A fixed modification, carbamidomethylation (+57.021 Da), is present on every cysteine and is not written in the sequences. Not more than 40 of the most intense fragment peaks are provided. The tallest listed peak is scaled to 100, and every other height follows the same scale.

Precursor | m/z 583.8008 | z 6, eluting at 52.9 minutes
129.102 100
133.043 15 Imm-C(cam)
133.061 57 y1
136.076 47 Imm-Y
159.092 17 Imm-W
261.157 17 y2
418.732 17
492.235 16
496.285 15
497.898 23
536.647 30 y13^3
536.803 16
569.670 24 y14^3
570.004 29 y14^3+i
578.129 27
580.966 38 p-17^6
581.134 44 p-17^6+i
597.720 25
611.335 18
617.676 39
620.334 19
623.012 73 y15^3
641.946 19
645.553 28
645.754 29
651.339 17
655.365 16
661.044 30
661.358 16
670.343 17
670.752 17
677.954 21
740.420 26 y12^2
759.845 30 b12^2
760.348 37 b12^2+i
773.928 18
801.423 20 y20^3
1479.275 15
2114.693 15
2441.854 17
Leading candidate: DCKIHWQKSGDYLCVKVDRYSKVKKDKN
ID confidence: 0.90
Mods: only the fixed ones
Monoisotopic mass: 3496.7708 Da
Error: -2.7 ppm
Explained intensity: 46%
Cleavages seen: 8 of 27
Protein match: Eukaryotic translation initiation factor 3 subunit B (LOC113494682, A0A7E5VL21)
Position in protein: 391-418

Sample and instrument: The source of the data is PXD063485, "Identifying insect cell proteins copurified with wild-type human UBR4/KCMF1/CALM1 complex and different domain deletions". The sample comes from Trichoplusia ni. The digestion used Asp-N. The spectra come from Orbitrap Exploris 480, and fragmentation was by HCD.